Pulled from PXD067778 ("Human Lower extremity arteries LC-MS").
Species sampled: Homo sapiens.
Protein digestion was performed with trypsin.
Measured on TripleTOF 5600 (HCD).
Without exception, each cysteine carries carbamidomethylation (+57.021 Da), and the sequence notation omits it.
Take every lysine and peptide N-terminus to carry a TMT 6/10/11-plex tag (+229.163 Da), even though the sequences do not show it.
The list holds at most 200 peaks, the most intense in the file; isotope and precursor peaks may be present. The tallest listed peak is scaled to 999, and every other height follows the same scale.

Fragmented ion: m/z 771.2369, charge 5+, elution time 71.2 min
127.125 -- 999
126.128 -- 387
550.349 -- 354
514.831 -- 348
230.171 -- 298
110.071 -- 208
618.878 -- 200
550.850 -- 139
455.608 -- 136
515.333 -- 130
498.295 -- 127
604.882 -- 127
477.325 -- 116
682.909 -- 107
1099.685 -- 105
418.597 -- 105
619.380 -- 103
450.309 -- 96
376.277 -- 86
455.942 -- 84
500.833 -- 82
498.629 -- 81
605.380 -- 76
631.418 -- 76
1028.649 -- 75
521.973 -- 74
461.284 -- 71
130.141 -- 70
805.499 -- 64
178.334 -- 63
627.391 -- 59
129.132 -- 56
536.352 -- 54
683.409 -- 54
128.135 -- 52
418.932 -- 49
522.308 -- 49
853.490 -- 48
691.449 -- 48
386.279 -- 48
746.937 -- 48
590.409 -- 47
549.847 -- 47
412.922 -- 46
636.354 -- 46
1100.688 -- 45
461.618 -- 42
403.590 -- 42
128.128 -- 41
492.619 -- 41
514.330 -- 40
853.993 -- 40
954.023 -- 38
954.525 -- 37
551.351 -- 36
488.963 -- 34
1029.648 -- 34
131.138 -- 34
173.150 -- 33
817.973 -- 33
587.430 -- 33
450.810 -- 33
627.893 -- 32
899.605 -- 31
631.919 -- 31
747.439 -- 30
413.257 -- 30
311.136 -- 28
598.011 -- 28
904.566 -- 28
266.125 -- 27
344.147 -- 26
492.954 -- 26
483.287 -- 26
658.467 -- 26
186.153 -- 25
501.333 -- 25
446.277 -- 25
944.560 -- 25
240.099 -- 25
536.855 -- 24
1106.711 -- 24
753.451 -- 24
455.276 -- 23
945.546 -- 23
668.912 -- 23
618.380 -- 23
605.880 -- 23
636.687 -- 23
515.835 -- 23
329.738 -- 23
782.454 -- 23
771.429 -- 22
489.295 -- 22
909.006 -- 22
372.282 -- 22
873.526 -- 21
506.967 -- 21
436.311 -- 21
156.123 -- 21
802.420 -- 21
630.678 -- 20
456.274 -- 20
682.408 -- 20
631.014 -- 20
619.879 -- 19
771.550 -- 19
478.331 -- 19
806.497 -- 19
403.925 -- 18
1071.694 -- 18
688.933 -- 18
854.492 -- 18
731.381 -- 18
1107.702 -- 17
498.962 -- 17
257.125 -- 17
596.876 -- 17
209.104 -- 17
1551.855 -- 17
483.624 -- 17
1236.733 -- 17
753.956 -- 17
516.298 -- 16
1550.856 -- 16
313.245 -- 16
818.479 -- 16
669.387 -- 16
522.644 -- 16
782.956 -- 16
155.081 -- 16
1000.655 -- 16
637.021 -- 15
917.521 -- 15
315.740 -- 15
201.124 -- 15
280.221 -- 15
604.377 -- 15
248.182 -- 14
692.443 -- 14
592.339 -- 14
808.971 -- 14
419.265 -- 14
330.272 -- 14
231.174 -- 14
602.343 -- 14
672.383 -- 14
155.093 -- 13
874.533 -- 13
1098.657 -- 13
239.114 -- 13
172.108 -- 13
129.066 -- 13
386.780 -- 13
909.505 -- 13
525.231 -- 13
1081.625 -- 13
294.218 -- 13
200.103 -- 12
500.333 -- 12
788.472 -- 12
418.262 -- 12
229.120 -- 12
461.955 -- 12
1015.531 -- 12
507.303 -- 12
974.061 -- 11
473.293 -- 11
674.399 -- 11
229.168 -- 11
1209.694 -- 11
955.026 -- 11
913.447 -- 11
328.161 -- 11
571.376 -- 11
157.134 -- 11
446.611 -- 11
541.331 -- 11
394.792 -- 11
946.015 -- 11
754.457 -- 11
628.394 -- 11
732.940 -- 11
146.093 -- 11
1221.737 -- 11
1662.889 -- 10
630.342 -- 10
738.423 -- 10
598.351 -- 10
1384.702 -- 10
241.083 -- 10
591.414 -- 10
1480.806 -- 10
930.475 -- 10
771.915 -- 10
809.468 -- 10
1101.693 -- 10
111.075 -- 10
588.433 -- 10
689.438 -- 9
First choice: KALQEAHQQALDDLQAEEDKVNSLNK 99%
PTMs: only the fixed ones
Chemical formula: C155[13C]16H283N41[15N]4O54
Theoretical neutral mass: 3851.1200 Da
Precursor error: +7.3 ppm
Matched intensity: 65%
Cleavages seen: 13 of 25
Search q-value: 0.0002
Protein match: Myosin-3 (MYH3, P11055)
Location: 998-1023
Species: Homo sapiens
Precursor neutral mass: 3851.148 Da
Stretches of unproven order: L11-D12, L14-N25
Fragment ions: 127.125: tag reporter, 126.128: tag reporter, 550.349: b6 2+, 514.831: b5 2+, 230.171: tag ion, 110.071: imm. H, 618.878: b7 2+, 550.850: b6 2+ isotope, 455.608: b8 3+, 515.333: b5 2+ isotope, 498.295: b9 3+, 682.909: b8 2+, 1099.685: b6, 619.380: b7 2+ isotope, 450.309: b4 2+, 376.277: y1, 455.942: b8 3+ isotope, 498.629: b9 3+ isotope, 1028.649: b5, 521.973: b10 3+, 130.141: tag reporter, 129.132: tag reporter, 683.409: b8 2+ isotope, 128.135: tag reporter, 522.308: b10 3+ isotope, 386.279: b3 2+, 746.937: b9 2+, 412.922: b7 3+, 636.354: b13 3+, 1100.688: b6 isotope, 128.128: tag reporter, 954.023: b13 2+, 954.525: b13 2+ isotope, 551.351: b6 2+ 2nd isotope, 1029.648: b5 isotope, 131.138: tag reporter, 587.430: b1, 450.810: b4 2+ isotope, 899.605: b4, 747.439: b9 2+ isotope, 413.257: b7 3+ isotope, 598.011: b12 3+, 266.125: int(HQ), 344.147: int(LDD), 658.467: b2, 636.687: b13 3+ isotope, 515.835: b5 2+ 2nd isotope, 329.738: b2 2+, 782.454: b10 2+, 456.274: b8 3+ 2nd isotope, 619.879: b7 2+ 2nd isotope, 1071.694: a6, 731.381: int(EEDK), 498.962: b9 3+ 2nd isotope, 257.125: int(QQ), 209.104: int(AH), 522.644: b10 3+ 2nd isotope, 782.956: b10 2+ isotope, 1000.655: a5, 637.021: b13 3+ 2nd isotope, 201.124: int(SL), 231.174: tag ion isotope, 172.108: int(QA-CO), 386.780: b3 2+ isotope, 294.218: b1 2+, 200.103: int(QA), 229.120: int(LD), 473.293: y2-NH3, 674.399: b8-NH3 2+, 955.026: b13 2+ 2nd isotope, 328.161: int(QQA), 571.376: int(KVN), 738.423: b9-NH3 2+, 598.351: b12 3+ isotope, 1101.693: b6 2nd isotope, 111.075: imm. H isotope, 588.433: b1 isotope